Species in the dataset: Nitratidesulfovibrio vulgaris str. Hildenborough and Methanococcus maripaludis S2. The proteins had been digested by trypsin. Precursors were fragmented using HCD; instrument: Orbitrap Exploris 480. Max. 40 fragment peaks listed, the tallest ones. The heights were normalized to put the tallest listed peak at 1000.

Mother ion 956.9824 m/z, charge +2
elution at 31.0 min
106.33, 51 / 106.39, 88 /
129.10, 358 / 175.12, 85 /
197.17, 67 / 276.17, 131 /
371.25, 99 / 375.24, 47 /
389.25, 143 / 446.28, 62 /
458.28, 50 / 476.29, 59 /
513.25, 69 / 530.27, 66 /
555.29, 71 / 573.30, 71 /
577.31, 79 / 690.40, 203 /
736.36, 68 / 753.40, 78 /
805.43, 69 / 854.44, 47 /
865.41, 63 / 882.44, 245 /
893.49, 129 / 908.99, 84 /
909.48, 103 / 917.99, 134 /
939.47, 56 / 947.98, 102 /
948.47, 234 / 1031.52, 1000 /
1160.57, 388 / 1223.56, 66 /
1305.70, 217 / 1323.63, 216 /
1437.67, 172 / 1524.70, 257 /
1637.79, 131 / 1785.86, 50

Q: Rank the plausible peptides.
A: KFLSNYEPEDIMAVTR (confident, 99%)

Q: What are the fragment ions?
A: 175.12 [y1 +R], 375.24 [y3 +VT], 446.28 [y4 +A], 577.31 [y5 +M], 690.40 [y6 +I], 805.43 [y7 +D], 1031.52 [y9 +PE], 1160.57 [y10 +E], 1323.63 [y11 +Y], 1437.67 [y12 +N], 1524.70 [y13 +S], 276.17 [b2 +KF], 389.25 [b3 +L], 476.29 [b4 +S], 753.40 [b6 +NY], 882.44 [b7 +E], 1223.56 [b10 +PED], 1637.79 [b14], 371.25 [b3-H2O], 458.28 [b4-H2O], 573.30 [b5-NH3], 736.36 [b6-NH3], 865.41 [b7-NH3], 854.44 [a7], 947.98 [precursor-H2O^2], 948.47 [precursor-NH3^2]

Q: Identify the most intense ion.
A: The peak at m/z 1031.52 is assigned to y9, which represents the last 9 residues (PEDIMAVTR), charge 1+.

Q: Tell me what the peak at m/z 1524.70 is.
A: The peak at m/z 1524.70 is y13: the last 13 residues (SNYEPEDIMAVTR), charge 1+.